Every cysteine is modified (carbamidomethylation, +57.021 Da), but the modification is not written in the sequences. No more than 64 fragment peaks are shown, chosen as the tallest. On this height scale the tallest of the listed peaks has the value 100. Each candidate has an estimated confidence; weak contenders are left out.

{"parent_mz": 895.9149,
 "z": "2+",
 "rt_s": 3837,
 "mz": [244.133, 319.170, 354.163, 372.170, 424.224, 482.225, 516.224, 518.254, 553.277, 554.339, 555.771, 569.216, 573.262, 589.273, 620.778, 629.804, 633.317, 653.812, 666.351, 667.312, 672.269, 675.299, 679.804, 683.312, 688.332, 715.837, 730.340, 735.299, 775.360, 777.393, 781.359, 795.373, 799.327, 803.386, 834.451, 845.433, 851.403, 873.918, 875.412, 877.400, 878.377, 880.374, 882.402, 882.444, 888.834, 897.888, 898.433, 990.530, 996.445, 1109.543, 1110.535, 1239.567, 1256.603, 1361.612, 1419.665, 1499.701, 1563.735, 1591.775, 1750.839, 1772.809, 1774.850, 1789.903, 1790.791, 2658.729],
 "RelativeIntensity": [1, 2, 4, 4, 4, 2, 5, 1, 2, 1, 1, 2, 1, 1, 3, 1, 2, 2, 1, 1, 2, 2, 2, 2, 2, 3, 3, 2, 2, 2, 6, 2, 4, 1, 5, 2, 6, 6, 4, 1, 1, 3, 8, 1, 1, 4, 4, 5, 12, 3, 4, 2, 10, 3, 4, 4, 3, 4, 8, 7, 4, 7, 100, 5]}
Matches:
1. EEIYFLNTNNAYSGR: 0.99
PTMs: none
Precursor error: -6.6 ppm
Intensity explained: 19%
Cleavages seen: 9 of 14
Neutral mass: 1789.815 Da
Residues whose order the peaks leave open: E1-I3, A11-Y12, S13-R15
Fragment matches:
319.170 → y3
553.277 → y5
667.312 → y6
781.359 → y7
882.402 → y8
996.445 → y9
1109.543 → y10
1256.603 → y11
1419.665 → y12
372.170 → b3
1239.567 → y11-17
354.163 → b3-18
777.393 → b6-18

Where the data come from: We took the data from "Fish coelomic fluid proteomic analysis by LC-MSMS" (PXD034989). The protease used was trypsin. Mass spectrometer used: timsTOF Pro.